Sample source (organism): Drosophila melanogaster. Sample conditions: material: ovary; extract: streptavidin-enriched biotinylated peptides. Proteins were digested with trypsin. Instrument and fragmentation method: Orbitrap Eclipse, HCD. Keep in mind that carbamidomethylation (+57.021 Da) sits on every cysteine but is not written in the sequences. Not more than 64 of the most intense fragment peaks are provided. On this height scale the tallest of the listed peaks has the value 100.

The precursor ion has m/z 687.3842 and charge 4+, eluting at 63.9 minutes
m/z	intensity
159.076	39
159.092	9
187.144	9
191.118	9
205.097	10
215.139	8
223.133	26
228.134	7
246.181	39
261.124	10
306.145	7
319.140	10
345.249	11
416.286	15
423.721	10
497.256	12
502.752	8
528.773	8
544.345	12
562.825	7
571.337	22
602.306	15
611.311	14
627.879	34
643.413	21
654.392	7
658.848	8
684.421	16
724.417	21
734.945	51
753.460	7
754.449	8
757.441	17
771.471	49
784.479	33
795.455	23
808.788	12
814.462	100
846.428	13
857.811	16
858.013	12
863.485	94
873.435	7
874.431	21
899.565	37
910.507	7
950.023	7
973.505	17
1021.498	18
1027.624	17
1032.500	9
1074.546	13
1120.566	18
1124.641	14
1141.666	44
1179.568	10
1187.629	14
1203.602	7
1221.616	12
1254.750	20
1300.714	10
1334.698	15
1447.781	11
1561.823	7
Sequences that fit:
1. SAFGNVNRWFVTILNQKQVQAVVK (0.99)
PTMs: none
Explained intensity: 72%
Bond coverage: 21 of 23
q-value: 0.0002
Species: Drosophila melanogaster
Neutral mass: 2745.508 Da
Order not shown by the fragments: S1-A2, N7-R8
Matched peaks: {"y21^3": 814.462, "y22^3": 863.485, "y13^2": 734.945, "y7": 771.471, "y10": 1141.666, "b2": 159.076, "y2": 246.181, "y8": 899.565, "y11^2": 627.879, "y14^2": 784.479, "y20^3": 795.455, "y10^2": 571.337, "y18^3": 724.417, "y6": 643.413, "y11": 1254.750, "y19^3": 757.441, "y9": 1027.624, "y12^2": 684.421, "y4": 416.286, "y10-NH3": 1124.641, "b8": 846.428, "y5": 544.345, "y15^2": 858.013, "y3": 345.249, "internal-FGN": 319.140, "b10": 1179.568, "internal-FG": 205.097, "b23^2": 1300.714, "imm W": 159.092, "b9": 1032.500, "internal-TI-CO": 187.144, "y7-NH3": 754.449, "internal-TI": 215.139, "internal-LN": 228.134, "b3": 306.145, "y10-NH3^2": 562.825}